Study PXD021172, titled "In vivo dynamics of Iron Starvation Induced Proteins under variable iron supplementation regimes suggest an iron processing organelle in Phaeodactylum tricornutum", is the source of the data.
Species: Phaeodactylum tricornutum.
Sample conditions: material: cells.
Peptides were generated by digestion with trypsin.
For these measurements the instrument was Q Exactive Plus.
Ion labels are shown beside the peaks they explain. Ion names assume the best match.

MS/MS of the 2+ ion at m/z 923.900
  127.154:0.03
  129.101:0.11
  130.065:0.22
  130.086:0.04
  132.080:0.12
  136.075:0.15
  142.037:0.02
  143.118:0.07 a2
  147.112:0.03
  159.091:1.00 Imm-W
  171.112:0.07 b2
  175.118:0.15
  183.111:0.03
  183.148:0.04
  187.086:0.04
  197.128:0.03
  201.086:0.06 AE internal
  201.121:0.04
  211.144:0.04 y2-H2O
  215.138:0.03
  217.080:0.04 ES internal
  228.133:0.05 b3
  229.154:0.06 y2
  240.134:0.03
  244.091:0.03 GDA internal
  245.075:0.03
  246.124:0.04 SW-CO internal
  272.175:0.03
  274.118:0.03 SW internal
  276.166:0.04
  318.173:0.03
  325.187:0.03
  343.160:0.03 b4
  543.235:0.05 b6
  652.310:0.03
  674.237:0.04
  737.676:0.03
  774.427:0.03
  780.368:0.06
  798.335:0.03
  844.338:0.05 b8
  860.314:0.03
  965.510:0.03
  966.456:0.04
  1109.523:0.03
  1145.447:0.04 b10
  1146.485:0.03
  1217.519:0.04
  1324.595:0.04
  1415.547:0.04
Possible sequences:
1) AVGDAEWDWDAESWIP (very likely, 90%)
Monoisotopic mass: 1845.7846 Da | Bond coverage: 7 of 15 | Precursor neutral mass: 1845.785 Da | Order not fixed by the main ion series: A1-V2, A5-E6, W7-D8, W9-D10, A11-W14, I15-P16